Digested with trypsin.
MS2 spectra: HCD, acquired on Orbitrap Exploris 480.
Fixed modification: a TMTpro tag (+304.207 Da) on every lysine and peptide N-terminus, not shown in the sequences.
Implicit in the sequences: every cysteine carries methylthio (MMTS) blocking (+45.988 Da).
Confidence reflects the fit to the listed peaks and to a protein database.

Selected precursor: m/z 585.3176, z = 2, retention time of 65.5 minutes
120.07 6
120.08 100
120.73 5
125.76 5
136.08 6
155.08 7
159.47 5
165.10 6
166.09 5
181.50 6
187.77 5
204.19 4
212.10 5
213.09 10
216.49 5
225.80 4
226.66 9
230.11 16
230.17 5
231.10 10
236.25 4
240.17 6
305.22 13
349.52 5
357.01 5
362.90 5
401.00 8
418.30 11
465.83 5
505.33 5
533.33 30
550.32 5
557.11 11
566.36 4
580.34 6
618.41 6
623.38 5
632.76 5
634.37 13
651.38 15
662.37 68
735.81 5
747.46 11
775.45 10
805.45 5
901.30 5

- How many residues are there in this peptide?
  Residue count: 7.

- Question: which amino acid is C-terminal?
  T, threonine.

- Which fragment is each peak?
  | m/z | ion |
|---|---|
| 120.07 | y1 |
| 418.30 | b1 |
| 533.33 | b2 |
| 662.37 | b3 |
| 775.45 | b4 |
| 230.11 | y2-H2O |
| 231.10 | y2-NH3 |
| 505.33 | a2 |
| 634.37 | a3 |
| 747.46 | a4 |
| 120.08 | imm. F |
| 305.22 | cleaved tag |

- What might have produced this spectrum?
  {"LDEIFQT": "95%"}

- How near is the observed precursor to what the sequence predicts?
  The expected m/z is 585.3223, making the error -8.0 ppm.